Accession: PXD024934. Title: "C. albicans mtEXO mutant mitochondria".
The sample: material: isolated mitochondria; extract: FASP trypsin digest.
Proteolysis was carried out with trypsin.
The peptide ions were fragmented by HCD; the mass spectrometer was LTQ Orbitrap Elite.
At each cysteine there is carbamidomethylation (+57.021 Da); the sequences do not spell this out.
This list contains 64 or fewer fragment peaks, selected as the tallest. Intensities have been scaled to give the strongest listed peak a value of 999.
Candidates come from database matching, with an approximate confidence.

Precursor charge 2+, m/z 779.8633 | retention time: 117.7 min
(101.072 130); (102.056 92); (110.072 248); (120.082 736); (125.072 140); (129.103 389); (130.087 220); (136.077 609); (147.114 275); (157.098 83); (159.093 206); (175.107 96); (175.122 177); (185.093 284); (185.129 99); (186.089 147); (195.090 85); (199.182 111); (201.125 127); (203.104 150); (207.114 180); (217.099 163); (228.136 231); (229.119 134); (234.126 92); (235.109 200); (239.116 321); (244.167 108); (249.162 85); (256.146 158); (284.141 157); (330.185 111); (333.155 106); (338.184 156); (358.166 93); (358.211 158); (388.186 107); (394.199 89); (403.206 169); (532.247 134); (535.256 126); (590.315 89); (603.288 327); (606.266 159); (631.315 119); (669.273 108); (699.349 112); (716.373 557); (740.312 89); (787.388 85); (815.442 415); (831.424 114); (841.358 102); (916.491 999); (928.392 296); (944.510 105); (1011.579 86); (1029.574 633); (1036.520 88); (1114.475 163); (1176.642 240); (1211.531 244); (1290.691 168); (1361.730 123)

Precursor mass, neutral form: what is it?
Neutral mass: 1557.712 Da; formula: (m/z − 1.00728) × 2.

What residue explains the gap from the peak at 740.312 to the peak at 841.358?
The spacing of 101.046 matches threonine (T), whose residue mass is 101.048.

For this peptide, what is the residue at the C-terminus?
It is lysine (K).

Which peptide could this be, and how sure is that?
  FSLPWSTAYDDEK, 99%

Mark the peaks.
y1 147.114 | y5 669.273 | y6 740.312 | y7 841.358 | y8 928.392 | y9 1114.475 | y10 1211.531 | y10 2+ 606.266 | b2 235.109 | y1-H2O 129.103 | y1-NH3 130.087 | b2-H2O 217.099 | b3-H2O 330.185 | a2 207.114 | imm E 102.056 | imm F 120.082 | imm Y 136.077 | imm W 159.093

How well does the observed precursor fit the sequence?
Taking 779.8566 as the calculated m/z, the error equals +8.5 ppm.

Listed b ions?
b2.

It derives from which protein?
Mitochondrial escape protein 2 (PRP13, Q5A061), residues 82 to 94.